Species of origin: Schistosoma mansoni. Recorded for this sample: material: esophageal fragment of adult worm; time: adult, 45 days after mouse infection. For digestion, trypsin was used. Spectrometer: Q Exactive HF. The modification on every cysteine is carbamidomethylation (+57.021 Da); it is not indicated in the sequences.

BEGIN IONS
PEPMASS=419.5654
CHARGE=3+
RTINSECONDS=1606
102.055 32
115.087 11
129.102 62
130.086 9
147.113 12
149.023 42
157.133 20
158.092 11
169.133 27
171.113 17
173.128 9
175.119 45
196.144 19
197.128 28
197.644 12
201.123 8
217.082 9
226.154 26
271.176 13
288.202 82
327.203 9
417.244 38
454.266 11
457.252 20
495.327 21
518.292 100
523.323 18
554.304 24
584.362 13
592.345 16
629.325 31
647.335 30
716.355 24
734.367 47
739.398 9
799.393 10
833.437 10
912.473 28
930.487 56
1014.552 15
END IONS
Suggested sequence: TPKPVSETELR, secure
Calculated mass: 1255.6772 Da; Explained intensity: 71%; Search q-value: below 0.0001; Taxon: Schistosoma mansoni; Measured neutral mass: 1255.674 Da; Order taken from the database: T1-K3
What each peak is:
E immonium 102.055
y1-NH3 158.092
int. PV-CO 169.133
a2 171.113
y1 175.119
int. PV 197.128
int. SE 217.082
int. PK 226.154
y2-NH3 271.176
y2 288.202
b3 327.203
y3 417.244
a5 495.327
y4 518.292
b5 523.323
b6-H2O 592.345
y5-H2O 629.325
y5 647.335
y6-H2O 716.355
y6 734.367
b7 739.398
y7 833.437
y8-H2O 912.473
y8 930.487